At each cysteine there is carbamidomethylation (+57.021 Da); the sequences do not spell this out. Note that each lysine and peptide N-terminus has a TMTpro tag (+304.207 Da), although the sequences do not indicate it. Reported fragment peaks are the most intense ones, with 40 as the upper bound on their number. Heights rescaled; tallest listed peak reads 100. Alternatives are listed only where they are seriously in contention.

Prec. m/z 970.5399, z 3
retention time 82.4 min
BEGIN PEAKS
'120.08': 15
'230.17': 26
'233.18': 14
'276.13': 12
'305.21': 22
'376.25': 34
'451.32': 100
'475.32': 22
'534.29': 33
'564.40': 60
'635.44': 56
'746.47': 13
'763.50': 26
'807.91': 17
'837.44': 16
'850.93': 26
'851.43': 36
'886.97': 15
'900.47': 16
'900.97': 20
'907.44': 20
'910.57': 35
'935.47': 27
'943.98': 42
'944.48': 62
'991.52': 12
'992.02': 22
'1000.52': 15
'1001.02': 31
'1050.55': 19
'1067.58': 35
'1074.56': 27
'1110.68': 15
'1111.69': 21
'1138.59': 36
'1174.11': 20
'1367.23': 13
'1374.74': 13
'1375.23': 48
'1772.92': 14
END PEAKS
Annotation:
451.32	y1
564.40	y2
635.44	y3
763.50	y4
910.57	y5
1110.68	y7
376.25	b1
475.32	b2
1067.58	b7
534.29	b7(2+)
850.93	b13(2+)
900.47	b14(2+)
943.98	b15(2+)
1000.52	b16(2+)
746.47	y4-NH3
1050.55	b7-NH3
935.47	b15-NH3(2+)
991.52	b16-H2O(2+)
992.02	b16-NH3(2+)
276.13	internal FQ
120.08	F immonium
305.21	tag ion
851.43	b13(2+) 13C
900.97	b14(2+) 13C
944.48	b15(2+) 13C
1001.02	b16(2+) 13C
1111.69	y7 13C
Interpretation: AVTGYRDPYTGQSVSLFQALK
Confidence in the match: 99%
Formula: C120[13C]14H211N29[15N]4O38
Cleavages seen: 11 of 20
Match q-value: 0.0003
From protein: Plectin (PLEC, Q15149)
Position in protein: 3238-3258

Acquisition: The sample analysed here came from Homo sapiens. Experimental condition: material: cells. Enzymatic digestion was performed using trypsin. Fragmentation was done with HCD.